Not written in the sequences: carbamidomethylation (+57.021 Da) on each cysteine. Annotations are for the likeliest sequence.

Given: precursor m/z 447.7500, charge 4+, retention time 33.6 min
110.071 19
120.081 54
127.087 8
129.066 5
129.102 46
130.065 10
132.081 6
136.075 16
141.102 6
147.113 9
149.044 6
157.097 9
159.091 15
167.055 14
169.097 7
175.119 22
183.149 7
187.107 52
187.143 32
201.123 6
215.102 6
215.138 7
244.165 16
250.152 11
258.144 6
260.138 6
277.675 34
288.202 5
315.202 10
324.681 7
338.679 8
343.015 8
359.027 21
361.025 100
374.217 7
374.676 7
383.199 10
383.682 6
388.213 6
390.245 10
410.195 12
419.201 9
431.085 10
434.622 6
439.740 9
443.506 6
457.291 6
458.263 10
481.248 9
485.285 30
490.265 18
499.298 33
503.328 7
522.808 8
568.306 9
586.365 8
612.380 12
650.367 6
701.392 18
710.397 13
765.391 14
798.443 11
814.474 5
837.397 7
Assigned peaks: 485.285 b4 | 175.119 y1 | 490.265 y8^2+ | 701.392 y6-CH4SO | 159.091 imm(W) | 765.391 y6 | 710.397 b7 | 458.263 y8-CH4SO^2+ | 383.199 y6^2+ | 390.245 y3 | 439.740 y7^2+ | 568.306 y10^2+ | 586.365 y5-CH4SO | 503.328 y4 | 457.291 a4 | 141.102 b3-H2O^2+ | 650.367 y5 | 814.474 y7-CH4SO
First choice: KLGWPAGVTLDM(ox)ISKR
Estimated confidence: high, 99%
Calculated mass: 1786.9764 Da | Precursor mass error: -3.1 ppm | Share of listed intensity explained: 24% | Protein: Low-density lipoprotein receptor-related protein 2 (LRP2, P98164) | Protein positions: 555-570 | Organism: Homo sapiens | Residues whose order the peaks leave open: K1-W4, P5-A6, S14-K15

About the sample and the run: The sample material stems from Homo sapiens. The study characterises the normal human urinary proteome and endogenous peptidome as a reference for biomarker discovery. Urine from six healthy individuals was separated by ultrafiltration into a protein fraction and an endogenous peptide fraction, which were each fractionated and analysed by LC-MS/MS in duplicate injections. The sample: material: urine; clinical group: healthy; extract: protein fraction (ultrafiltration retentate, digested); fraction: fraction 7-9; method: LC-MS/MS, Q Exactive. Acquired with HCD fragmentation.